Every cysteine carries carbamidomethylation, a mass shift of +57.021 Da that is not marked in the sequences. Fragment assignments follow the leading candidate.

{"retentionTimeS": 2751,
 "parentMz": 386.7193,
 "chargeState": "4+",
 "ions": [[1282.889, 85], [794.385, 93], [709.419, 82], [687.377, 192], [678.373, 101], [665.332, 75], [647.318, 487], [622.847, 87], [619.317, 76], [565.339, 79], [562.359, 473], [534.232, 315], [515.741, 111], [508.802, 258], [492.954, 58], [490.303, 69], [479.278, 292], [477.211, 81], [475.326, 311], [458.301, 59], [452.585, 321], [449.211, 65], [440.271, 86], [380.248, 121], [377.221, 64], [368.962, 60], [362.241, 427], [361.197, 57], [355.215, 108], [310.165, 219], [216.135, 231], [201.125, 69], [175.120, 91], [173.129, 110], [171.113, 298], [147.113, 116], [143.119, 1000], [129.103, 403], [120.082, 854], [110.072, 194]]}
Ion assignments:
110.07: imm(H)
120.08: imm(F)
129.10: y1-18
143.12: a2
147.11: y1
171.11: b2
173.13: internal SL-28
201.13: internal SL
216.14: internal SK
355.22: y6^2
362.24: y3
368.96: y13^4
440.27: y8^2
458.30: y4-17
475.33: y4
508.80: y9^2
562.36: y5
565.34: y10^2
622.85: y11^2
647.32: b6-18
665.33: b6
678.37: y12-18^2
687.38: y12^2
709.42: y6
Proposed sequence: AVEDIHGLFSLSKK
Assignment confidence: very strong
Modifications: none
Molecular formula: C70H114N18O21
Calculated monoisotopic mass: 1542.8406 Da
Matched intensity: 74%
Protein match: Eukaryotic translation initiation factor 3 subunit A (EIF3A, Q14152)
Residues: 252-265

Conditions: Sample species: Homo sapiens. Cleavage enzyme: trypsin. Dissociation method: HCD.